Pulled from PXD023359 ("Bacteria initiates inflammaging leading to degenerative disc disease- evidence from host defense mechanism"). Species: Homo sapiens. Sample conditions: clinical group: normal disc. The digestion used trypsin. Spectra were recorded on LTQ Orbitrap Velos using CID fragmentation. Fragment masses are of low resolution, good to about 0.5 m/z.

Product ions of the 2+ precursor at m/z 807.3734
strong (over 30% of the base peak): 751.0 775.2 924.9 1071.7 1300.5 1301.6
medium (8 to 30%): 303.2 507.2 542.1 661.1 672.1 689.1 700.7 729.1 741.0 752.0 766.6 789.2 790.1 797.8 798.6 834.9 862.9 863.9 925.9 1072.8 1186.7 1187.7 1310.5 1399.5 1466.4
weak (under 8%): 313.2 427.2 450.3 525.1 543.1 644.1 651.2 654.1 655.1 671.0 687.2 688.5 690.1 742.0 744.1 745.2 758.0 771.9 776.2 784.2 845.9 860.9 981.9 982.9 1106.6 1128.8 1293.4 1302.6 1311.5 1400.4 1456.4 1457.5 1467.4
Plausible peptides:
  (cam)-VGVNDFC(pam)PM(ox)GFGVK, 80%
  something unlisted, 20%
Neutral mass: 1612.732 Da
Marked peaks: 751.0 [y7], 752.0 [y7 13C], 542.1 [b5], 700.7 [y12²⁺], 672.1 [b6-NH3], 798.6 [precursor-H2O²⁺], 689.1 [b6], 507.2 [y5], 729.1 [y13²⁺], 303.2 [y3], 661.1 [a6], 313.2 [b3], 427.2 [b4], 654.1 [y6], 690.1 [b6 13C], 651.2 [y11²⁺], 543.1 [b5 13C], 525.1 [b5-NH3], 1293.4 [b11-H2O], 450.3 [y4]